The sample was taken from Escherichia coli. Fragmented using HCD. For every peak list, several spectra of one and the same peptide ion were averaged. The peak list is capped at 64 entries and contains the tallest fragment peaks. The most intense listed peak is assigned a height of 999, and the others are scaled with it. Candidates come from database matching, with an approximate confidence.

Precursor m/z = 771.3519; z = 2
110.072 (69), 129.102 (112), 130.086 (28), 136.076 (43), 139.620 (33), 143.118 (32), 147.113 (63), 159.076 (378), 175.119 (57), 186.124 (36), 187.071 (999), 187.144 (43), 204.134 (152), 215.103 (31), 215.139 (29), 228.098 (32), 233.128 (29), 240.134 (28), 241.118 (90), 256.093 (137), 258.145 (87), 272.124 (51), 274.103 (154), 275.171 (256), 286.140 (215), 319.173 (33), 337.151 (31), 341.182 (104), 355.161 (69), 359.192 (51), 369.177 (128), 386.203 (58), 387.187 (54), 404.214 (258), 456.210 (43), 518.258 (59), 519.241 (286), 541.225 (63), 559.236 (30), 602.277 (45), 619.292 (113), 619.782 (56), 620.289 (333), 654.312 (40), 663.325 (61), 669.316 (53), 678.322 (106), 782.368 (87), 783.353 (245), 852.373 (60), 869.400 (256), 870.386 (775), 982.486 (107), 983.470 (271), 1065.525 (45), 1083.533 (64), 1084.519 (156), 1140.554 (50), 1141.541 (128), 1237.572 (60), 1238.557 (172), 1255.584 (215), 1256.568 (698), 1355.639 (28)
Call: DAVN[Deamidated]GTISYTN[Deamidated]EAGK (very high)
Calculated monoisotopic mass: 1540.6893 Da | Protein match: Malate synthase A (aceB, P08997) | Position in protein: 138-152 | Protein's organism: Escherichia coli
Ions assigned:
110.072 69 ?
129.102 112 y1-H2O
130.086 28 y1-NH3
136.076 43 immonium Y
139.620 33 ?
143.118 32 ?
147.113 63 y1
159.076 378 a2
175.119 57 ?
186.124 36 y2-H2O
187.071 999 b2
187.144 43 internal TI-CO
204.134 152 y2
215.103 31 internal VN[Deamidated]
215.139 29 internal TI
228.098 32 ?
233.128 29 ?
240.134 28 ?
241.118 90 ?
256.093 137 internal N[Deamidated]GT-H2O
258.145 87 a3
272.124 51 internal VN[Deamidated]G
274.103 154 internal N[Deamidated]GT
275.171 256 y3
286.140 215 b3
319.173 33 ?
337.151 31 ?
341.182 104 ?
355.161 69 ?
359.192 51 internal GTIS
369.177 128 ?
386.203 58 y4-H2O
387.187 54 y4-NH3
404.214 258 y4
456.210 43 ?
518.258 59 ?
519.241 286 y5
541.225 63 b6-H2O
559.236 30 b6
602.277 45 y6-H2O
619.292 113 ?
619.782 56 y12-H2O^2
620.289 333 y6
654.312 40 b7-H2O
663.325 61 ?
669.316 53 y13-H2O^2
678.322 106 y13^2
782.368 87 ?
783.353 245 y7
852.373 60 y8-H2O
869.400 256 ?
870.386 775 y8
982.486 107 ?
983.470 271 y9
1065.525 45 ?
1083.533 64 ?
1084.519 156 y10
1140.554 50 ?
1141.541 128 y11
1237.572 60 ?
1238.557 172 y12-H2O
1255.584 215 ?
1256.568 698 y12
1355.639 28 y13